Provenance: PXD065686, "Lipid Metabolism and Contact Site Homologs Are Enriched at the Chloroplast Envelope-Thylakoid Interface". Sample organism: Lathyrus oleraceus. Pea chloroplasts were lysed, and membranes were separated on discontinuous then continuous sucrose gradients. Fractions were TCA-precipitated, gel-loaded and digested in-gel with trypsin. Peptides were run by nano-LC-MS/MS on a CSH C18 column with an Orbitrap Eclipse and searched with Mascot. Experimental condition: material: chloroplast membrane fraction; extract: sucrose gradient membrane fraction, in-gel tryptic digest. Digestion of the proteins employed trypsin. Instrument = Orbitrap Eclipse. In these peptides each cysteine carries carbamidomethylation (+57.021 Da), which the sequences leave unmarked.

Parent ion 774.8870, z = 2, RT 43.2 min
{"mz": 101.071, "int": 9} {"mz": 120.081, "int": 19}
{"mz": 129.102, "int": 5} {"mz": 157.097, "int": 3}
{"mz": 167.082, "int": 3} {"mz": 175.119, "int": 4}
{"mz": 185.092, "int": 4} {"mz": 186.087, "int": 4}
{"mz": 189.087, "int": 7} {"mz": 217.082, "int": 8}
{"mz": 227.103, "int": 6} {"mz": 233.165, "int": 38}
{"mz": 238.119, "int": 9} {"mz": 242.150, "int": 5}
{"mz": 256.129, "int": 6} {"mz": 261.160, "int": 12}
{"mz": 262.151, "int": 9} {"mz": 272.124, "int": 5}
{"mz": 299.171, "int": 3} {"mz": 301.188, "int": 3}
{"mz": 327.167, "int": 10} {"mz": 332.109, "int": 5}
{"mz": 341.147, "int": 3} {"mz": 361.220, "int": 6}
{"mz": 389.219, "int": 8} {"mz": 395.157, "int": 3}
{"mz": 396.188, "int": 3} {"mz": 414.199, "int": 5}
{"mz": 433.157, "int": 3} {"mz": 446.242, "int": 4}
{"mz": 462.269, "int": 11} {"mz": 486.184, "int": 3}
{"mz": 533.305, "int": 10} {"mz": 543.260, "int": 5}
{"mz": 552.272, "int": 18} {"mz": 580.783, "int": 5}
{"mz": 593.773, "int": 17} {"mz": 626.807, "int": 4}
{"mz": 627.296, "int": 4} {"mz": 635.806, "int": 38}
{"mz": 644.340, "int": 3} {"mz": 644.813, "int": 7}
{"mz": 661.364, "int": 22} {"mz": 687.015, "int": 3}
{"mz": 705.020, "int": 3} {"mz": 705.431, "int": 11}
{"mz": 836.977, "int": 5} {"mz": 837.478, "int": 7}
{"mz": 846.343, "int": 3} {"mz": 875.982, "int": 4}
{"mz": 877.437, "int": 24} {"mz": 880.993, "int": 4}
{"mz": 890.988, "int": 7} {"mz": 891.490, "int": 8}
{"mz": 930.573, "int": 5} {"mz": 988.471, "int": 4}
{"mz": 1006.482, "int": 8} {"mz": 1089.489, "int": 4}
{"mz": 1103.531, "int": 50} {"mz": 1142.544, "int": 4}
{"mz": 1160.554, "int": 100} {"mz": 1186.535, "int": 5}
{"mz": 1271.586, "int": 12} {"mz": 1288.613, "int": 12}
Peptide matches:
1. FLQGPETDQATVSR (0.99)
Monoisotopic mass: 1547.7580 Da; Bonds covered: 11 of 13; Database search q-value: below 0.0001; Protein: non-specific serine/threonine protein kinase (KIW84_043319, A0A9D4XEW3); Taxon: Pisum sativum
Assignments:
y1: 175.119
y2: 262.151
y3: 361.220
y4: 462.269
y5: 533.305
y6: 661.364
y8: 877.437
y9: 1006.482
y10: 1103.531
y10++: 552.272
y11: 1160.554
y11++: 580.783
y12: 1288.613
y12++: 644.813
b2: 261.160
b3: 389.219
b4: 446.242
y6-NH3: 644.340
y9-H2O: 988.471
y10-H2O++: 543.260
y11-H2O: 1142.544
y12-NH3: 1271.586
y12-H2O++: 635.806
a2: 233.165
internal QG: 186.087
internal TD-CO: 189.087
internal TD: 217.082
internal PE: 227.103
internal LQ: 242.150
internal LQG: 299.171
Q immonium: 101.071
F immonium: 120.081